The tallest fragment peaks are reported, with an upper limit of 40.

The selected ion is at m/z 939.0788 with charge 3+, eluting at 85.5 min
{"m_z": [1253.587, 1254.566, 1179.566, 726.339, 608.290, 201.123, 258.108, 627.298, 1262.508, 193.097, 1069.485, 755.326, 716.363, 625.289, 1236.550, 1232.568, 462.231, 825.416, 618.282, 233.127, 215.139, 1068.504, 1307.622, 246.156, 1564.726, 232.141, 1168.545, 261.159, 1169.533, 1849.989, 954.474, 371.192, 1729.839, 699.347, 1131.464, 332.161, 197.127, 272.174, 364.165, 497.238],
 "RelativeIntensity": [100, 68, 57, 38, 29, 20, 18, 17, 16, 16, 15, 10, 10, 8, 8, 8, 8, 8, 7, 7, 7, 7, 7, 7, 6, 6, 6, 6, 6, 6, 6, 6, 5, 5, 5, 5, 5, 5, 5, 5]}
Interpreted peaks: y2 246.156, y4 462.231, y5 625.289, y6 726.339, y7 825.416, y9 1068.504, y11 1254.566, b6 755.326, b10 1262.508, y11-H2O 1236.550
Putative peptide: GWTWHSPSC(+57.02)YWLGEDQVTYSEAR
ID confidence: 90%
PTMs: carbamidomethylation on C9 | Elemental formula: C127H171N33O39S | Intensity explained: 30% | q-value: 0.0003 | Protein: C-type mannose receptor 2 (MRC2, Q9UBG0) | Observed mass: 2814.215 Da

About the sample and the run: The sample comes from Homo sapiens. Conditions of this sample: strain: SW1710; material: cultured cells; genotype: empty vector control; health: urothelial carcinoma; medium: DMEM GlutaMAX with 10% fetal calf serum. Proteins were subjected to digestion with trypsin. Data were collected with HCD fragmentation on Q Exactive.